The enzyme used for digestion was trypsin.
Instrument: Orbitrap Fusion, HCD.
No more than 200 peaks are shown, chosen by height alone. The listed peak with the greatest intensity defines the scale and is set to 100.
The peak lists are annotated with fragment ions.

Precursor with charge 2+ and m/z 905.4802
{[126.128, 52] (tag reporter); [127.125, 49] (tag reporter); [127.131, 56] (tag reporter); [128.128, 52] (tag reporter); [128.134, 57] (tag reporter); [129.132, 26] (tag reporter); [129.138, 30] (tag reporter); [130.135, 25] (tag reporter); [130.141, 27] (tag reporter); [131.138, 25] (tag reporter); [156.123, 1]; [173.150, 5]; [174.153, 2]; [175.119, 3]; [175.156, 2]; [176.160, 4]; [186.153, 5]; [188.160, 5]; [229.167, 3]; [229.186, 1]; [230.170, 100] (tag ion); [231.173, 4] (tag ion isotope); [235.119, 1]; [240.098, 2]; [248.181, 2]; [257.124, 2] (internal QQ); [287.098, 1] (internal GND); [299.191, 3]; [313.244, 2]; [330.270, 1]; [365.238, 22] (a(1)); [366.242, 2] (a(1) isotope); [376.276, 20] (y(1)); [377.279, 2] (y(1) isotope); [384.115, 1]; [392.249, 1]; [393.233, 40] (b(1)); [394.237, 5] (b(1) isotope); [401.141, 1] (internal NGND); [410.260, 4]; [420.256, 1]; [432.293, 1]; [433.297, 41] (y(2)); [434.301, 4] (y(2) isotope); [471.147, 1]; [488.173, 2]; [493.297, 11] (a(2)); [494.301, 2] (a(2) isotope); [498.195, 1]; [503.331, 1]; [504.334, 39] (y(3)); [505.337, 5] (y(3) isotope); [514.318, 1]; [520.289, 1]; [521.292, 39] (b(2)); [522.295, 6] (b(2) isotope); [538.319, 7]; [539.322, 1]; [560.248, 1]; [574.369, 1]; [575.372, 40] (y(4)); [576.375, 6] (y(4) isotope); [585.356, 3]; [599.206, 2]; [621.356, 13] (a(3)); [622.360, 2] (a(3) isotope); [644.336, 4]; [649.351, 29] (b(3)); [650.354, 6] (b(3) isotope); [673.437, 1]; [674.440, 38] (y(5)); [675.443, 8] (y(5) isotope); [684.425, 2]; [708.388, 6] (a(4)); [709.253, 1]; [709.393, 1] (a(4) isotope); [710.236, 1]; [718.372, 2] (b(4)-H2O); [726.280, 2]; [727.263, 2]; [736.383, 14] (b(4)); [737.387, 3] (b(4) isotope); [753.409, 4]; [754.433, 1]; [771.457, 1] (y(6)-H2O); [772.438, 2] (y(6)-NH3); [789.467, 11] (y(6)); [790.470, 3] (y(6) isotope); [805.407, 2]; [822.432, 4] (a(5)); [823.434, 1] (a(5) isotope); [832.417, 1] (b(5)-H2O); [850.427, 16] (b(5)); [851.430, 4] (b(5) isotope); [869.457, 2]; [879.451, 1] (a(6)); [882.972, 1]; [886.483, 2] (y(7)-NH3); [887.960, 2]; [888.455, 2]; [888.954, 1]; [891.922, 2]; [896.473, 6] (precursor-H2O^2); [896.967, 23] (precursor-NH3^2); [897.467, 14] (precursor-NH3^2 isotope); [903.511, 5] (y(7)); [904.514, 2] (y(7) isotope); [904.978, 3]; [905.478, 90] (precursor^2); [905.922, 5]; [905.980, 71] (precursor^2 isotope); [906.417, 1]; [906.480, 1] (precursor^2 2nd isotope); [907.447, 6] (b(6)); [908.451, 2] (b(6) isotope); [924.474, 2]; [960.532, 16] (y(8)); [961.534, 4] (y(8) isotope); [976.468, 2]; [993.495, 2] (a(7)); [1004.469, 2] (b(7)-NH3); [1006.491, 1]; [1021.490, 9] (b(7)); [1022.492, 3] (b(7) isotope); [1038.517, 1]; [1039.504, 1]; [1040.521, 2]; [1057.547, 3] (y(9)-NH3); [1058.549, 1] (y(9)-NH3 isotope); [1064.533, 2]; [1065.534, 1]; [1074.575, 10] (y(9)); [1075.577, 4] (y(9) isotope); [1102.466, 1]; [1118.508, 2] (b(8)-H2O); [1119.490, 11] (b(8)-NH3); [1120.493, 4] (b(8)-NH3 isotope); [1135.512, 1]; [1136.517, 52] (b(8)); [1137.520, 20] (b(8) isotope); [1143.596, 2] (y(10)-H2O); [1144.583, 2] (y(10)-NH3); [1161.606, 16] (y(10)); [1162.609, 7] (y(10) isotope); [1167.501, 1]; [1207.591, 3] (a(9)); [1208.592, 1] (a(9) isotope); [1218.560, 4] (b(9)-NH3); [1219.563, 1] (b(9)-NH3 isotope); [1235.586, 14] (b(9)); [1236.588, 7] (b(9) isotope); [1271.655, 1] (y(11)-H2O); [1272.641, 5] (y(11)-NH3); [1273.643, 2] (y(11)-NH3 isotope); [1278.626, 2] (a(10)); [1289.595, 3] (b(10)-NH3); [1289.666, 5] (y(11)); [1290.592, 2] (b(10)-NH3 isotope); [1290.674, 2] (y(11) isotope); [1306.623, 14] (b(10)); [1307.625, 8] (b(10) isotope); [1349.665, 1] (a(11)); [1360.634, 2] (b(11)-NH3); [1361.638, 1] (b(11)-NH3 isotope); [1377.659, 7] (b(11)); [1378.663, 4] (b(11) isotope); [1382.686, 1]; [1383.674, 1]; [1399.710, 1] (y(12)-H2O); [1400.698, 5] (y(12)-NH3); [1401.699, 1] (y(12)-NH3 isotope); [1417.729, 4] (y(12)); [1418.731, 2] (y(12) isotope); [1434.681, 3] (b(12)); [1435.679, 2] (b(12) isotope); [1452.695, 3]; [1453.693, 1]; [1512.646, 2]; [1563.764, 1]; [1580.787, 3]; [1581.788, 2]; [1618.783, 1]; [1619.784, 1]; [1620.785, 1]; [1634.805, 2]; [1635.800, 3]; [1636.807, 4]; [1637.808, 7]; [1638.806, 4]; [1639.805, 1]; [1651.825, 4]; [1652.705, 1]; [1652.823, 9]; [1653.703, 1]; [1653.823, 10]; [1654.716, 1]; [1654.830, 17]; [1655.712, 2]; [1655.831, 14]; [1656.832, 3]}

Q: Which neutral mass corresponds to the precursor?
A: 1808.946 Da, which is the difference m/z − 1.00728 multiplied by 2.

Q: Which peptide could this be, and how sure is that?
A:
* [+229.1629]-YQQSNGNDVAAGK[+229.1629] [0.99]